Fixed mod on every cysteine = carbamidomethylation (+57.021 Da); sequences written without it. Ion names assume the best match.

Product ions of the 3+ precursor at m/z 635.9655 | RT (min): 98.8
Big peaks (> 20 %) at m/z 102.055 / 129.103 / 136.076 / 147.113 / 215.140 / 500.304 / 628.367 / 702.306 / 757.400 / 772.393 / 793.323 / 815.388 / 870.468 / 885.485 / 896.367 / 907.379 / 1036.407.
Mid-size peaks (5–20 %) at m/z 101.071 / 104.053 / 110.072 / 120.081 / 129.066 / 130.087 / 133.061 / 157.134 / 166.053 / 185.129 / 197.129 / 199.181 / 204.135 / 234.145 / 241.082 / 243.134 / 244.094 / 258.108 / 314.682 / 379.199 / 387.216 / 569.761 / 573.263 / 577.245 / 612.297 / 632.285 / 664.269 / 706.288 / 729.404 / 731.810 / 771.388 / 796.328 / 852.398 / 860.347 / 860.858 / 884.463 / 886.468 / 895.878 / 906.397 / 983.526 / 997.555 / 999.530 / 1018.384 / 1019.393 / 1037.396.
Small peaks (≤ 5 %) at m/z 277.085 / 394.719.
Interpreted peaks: 147.113 is y1 +K, 204.135 is y2 +G, 577.245 is y5 +DEE, 706.288 is y6 +E, 793.323 is y7 +S, 907.379 is y8 +N, 1036.407 is y9 +E, 387.216 is b3 +RMV, 500.304 is b4 +I, 628.367 is b5 +Q, 314.682 is b5²⁺, 757.400 is b6 +E, 379.199 is b6²⁺, 999.530 is b8 +IE, 129.103 is y1-H2O, 130.087 is y1-NH3, 1018.384 is y9-H2O, 1019.393 is y9-NH3, 729.404 is a6, 101.071 is immonium Q, 102.055 is immonium E, 104.053 is immonium M
Putative IDs:
* RMVIQEIENSEDEEGK - fairly high
Modified residues: none
Elemental formula: C77H128N22O32S
Theoretical neutral mass: 1904.8786 Da
Explained intensity: 45%
Protein: Sperm-associated antigen 1 (SPAG1, Q07617)
Location: 338-353

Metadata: Sample organism: Homo sapiens. Recorded for this sample: material: colorectal tissue, microdissected cells (FFPE); clinical group: adenoma. Cleaved with trypsin. The technique used to fragment the peptides was HCD.